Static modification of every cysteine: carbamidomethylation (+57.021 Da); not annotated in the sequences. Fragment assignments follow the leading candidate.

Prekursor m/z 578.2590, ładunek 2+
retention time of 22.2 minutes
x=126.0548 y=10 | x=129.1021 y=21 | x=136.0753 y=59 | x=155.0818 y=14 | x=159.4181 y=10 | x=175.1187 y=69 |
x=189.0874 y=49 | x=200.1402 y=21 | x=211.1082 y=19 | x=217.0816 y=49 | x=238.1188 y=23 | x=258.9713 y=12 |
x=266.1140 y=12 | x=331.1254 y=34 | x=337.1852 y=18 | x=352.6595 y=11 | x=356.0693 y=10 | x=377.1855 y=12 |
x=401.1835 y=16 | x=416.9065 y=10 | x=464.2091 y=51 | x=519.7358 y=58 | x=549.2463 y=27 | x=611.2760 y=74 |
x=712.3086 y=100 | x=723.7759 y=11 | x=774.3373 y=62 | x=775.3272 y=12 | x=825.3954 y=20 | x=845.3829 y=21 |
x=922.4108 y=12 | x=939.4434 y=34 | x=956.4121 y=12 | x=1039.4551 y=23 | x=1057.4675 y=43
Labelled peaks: y1 +R 175.1187, y4 +ENM 549.2463, y5 +Y 712.3086, y6 +I 825.3954, y7 +N 939.4434, b2 +SE 217.0816, b3 +N 331.1254, y7-NH3 922.4108, a2 189.0874, imm(Y) 136.0753
Potential peptides:
* SENIYENMR	high
PTMs: none; Formula: C47H74N14O18S; Calculated mass: 1154.5026 Da; Precursor mass error: +0.7 ppm; Neutral mass: 1154.503 Da; Residues the ladder does not order: S1-E2, E6-M8

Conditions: The proteins were cleaved with trypsin. MS2 fragmentation method: HCD.